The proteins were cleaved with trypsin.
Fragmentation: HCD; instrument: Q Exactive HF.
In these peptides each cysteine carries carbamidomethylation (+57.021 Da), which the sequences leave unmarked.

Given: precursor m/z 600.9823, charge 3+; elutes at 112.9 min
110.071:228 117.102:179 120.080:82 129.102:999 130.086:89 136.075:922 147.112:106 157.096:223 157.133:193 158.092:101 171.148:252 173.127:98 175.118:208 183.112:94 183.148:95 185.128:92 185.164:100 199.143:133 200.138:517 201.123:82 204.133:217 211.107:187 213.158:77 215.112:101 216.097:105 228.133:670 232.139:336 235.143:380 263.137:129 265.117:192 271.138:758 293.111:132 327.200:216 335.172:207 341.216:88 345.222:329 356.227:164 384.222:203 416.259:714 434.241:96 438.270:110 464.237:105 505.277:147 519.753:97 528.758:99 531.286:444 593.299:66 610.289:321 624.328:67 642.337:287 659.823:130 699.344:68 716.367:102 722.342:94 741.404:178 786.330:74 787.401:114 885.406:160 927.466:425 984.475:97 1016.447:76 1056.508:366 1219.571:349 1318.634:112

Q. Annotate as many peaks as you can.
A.
| m/z | ion |
|---|---|
| 147.112 | y1 +K |
| 204.133 | y2 +G |
| 335.172 | y3 +M |
| 434.241 | y4 +V |
| 505.277 | y5 +A |
| 642.337 | y6 +H |
| 741.404 | y7 +V |
| 927.466 | y9 +GE |
| 464.237 | y9++ |
| 1056.508 | y10 +E |
| 528.758 | y10++ |
| 1219.571 | y11 +Y |
| 610.289 | y11++ |
| 1318.634 | y12 +V |
| 659.823 | y12++ |
| 157.096 | b2 +GV |
| 271.138 | b3 +N |
| 384.222 | b4 +L |
| 130.086 | y1-NH3 |
| 519.753 | y10-H2O++ |
| 129.102 | a2 |
| 356.227 | a4 |
| 171.148 | VV-CO internal |
| 185.164 | LV-CO internal |
| 199.143 | VV internal |
| 200.138 | NL-CO internal |
| 213.158 | LV internal |
| 228.133 | NL internal |
| 235.143 | VY-CO internal |
| 263.137 | VY internal |
| 265.117 | YE-CO internal |
| 293.111 | YE internal |
| 327.200 | VNL internal |
| 110.071 | immonium H |
| 136.075 | immonium Y |

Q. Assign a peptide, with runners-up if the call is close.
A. GVNLVVYEGEVHAVMGK, probability 0.99

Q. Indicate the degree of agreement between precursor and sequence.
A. +0.6 ppm, based on a calculated m/z of 600.9819.

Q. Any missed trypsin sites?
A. The peptide contains none.

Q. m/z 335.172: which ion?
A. m/z 335.172 is labelled y3, which refers to the last 3 residues (MGK), charge 1+.